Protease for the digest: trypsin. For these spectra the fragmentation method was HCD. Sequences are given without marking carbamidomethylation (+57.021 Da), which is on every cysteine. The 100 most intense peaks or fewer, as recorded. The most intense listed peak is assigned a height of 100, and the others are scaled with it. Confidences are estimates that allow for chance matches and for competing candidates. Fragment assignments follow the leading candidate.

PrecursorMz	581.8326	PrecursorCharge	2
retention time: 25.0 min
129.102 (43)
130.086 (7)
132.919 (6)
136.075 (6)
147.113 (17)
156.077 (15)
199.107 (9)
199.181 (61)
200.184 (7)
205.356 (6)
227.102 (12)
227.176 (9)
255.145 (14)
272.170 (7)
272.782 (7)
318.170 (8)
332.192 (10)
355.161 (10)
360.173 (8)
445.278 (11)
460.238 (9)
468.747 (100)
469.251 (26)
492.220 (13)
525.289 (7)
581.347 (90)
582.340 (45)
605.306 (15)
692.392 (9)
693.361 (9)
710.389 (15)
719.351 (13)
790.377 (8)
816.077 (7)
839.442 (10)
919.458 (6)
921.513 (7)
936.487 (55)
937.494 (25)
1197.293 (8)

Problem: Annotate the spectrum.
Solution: 468.747: y8 2+; 199.181: a2; 936.487: y8; 129.102: y1-H2O; 469.251: y8 2+ iso1; 937.494: y8 iso1; 147.113: y1; 605.306: int(PEQHL); 710.389: y6; 492.220: int(PEQH); 227.102: int(PE); 445.278: y4; 355.161: int(PEQ); 839.442: y7; 332.192: y3; 227.176: b2; 693.361: y6-NH3; 199.107: int(PE-CO); 460.238: y8-NH3 2+; 525.289: y9 2+; 200.184: a2 iso1; 130.086: y1-NH3; 919.458: y8-NH3

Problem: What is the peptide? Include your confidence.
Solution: ILPEQHLNAK (99%)

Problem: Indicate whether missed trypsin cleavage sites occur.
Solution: Count: 0.

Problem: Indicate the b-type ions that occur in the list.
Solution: b2.

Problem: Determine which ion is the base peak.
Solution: Peak at m/z 468.747, assigned y8 2+: the last 8 residues (PEQHLNAK), charge 2+.